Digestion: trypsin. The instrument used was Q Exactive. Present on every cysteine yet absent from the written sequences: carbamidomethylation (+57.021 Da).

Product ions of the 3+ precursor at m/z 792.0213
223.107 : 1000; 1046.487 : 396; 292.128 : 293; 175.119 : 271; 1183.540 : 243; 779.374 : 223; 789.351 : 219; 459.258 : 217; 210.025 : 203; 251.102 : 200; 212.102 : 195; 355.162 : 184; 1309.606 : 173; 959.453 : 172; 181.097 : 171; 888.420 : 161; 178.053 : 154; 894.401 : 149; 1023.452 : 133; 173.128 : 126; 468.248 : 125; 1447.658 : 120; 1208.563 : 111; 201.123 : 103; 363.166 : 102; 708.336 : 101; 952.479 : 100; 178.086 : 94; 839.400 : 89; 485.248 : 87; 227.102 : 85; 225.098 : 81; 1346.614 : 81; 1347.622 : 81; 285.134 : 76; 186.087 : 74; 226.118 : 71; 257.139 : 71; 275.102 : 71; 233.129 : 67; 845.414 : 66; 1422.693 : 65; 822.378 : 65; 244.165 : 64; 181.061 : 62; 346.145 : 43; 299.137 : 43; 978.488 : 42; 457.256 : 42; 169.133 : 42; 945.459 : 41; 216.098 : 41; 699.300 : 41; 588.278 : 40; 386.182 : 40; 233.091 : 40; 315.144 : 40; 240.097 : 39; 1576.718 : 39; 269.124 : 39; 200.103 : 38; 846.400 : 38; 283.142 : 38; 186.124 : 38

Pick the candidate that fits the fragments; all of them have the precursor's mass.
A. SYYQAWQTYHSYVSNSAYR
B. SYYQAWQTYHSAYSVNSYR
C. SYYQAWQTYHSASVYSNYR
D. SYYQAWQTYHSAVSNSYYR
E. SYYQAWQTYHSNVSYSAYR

Candidate D. For the b and y ions, the match counts are 7 for A, 8 for B, 8 for C, 10 for D and 8 for E.

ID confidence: 99%
Assigned peaks: 175.12 [y1]; 223.11 [a2]; 233.09 [b2-H2O]; 251.10 [b2]; 363.17 [internal-YQA]; 386.18 [internal-QAW]; 588.28 [y4]; 699.30 [b11-H2O 2+]; 789.35 [y6]; 888.42 [y7]; 959.45 [y8]; 1046.49 [y9]; 1183.54 [y10]; 1346.61 [y11]; 1347.62 [y11 M+1]; 1447.66 [y12]
Another precursor seems to contribute: SLFHPEQLITGKEDAANNYAR/3 at m/z 792.06, with 201.12 [b2]; 485.25 [b4]; 779.37 [y7]; 839.40 [b7]; 894.40 [y8]; 1023.45 [y9]; 1208.56 [y11]; 1309.61 [y12]; 1422.69 [y13]